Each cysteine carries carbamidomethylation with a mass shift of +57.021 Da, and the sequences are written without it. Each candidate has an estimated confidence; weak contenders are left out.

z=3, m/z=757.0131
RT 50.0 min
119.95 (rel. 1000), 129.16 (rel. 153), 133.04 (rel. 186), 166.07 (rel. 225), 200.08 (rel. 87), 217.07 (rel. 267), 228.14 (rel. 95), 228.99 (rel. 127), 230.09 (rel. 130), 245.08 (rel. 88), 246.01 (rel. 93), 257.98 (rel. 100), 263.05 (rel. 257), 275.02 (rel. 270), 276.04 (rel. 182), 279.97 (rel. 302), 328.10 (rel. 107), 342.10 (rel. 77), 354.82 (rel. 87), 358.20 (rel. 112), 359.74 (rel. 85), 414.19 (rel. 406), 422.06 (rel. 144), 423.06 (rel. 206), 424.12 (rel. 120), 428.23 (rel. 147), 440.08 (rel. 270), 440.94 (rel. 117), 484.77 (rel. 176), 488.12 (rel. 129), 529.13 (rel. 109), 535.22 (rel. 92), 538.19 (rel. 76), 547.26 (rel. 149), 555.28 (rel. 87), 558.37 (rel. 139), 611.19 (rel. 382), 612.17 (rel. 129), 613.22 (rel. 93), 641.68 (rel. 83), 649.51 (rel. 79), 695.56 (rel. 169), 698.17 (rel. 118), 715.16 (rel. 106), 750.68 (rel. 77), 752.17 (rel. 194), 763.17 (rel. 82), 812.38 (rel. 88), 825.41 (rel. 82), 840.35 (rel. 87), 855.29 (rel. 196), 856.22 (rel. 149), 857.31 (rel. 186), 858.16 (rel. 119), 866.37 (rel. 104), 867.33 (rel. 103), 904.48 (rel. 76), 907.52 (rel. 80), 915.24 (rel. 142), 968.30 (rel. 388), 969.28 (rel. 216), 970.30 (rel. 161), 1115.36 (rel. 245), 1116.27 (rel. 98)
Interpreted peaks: 166.07: y1 +F, 279.97: y2 +N, 440.08: y3 +C, 611.19: b5, 354.82: b6++ +P, 855.29: b7 +F, 428.23: b7++, 968.30: b8 +L, 484.77: b8++, 1115.36: b9 +F, 558.37: b9++, 695.56: b11++ +CN, 915.24: b15++, 422.06: y3-H2O, 423.06: y3-NH3, 119.95: imm(F), 612.17: b5 M+1, 969.28: b8 M+1, 1116.27: b9 M+1
Sequence: KFSTM[Oxidation]PFLFCNINNVCNF, probability 0.95
Modifications: oxidation on M5
Molecular formula: C102H149N25O28S3
Calculated mass: 2268.0166 Da
Precursor mass error: +0.4 ppm
Share of listed intensity explained: 45%
Bonds covered: 9 of 17
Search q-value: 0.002
Protein match: Collagen alpha-1(IV) chain (COL4A1, P02462)
Protein's organism: Homo sapiens
Observed mass: 2268.017 Da
Residues the ladder does not order: K1-M5, C10-N11, I12-V15

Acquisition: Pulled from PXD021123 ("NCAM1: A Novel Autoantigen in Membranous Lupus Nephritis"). Material from Homo sapiens was analysed. Recorded for this sample: material: frozen kidney biopsy tissue; extract: IgG co-immunoprecipitation (protein G beads). Digestion of the proteins employed trypsin. Spectra were recorded on Orbitrap Fusion Lumos using HCD fragmentation. Fragment tolerance: 0.5 m/z.